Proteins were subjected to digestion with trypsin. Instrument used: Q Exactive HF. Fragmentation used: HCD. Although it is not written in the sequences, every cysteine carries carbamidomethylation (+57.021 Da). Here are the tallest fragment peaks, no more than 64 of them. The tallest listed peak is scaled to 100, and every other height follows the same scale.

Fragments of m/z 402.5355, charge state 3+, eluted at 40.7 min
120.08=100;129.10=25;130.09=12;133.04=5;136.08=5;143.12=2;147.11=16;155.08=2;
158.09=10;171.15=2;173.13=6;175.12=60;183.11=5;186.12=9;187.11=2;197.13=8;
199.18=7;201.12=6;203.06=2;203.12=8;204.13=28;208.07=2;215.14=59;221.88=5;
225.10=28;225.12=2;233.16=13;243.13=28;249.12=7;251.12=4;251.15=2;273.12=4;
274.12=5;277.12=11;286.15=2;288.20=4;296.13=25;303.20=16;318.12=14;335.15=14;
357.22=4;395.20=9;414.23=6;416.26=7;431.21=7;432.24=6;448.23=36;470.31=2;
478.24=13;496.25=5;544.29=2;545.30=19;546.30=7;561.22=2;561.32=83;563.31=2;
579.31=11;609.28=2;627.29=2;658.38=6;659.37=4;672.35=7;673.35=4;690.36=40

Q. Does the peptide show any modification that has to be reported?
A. No, none to report.

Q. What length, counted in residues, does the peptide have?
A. The peptide is 11 residues long.

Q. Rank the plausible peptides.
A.
1. SHAVTMFEVGK (prob. 0.99)

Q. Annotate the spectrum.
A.
120.08,imm F
129.10,y1-H2O+
130.09,y1-NH3+
147.11,y1+
186.12,y2-H2O+
187.11,y2-NH3+
204.13,y2+
225.10,b2+
296.13,b3+
303.20,y3+
395.20,b4+
414.23,y4-H2O+
432.24,y4+
478.24,b5-H2O+
496.25,b5+
579.31,y5+
609.28,b6-H2O+
627.29,b6+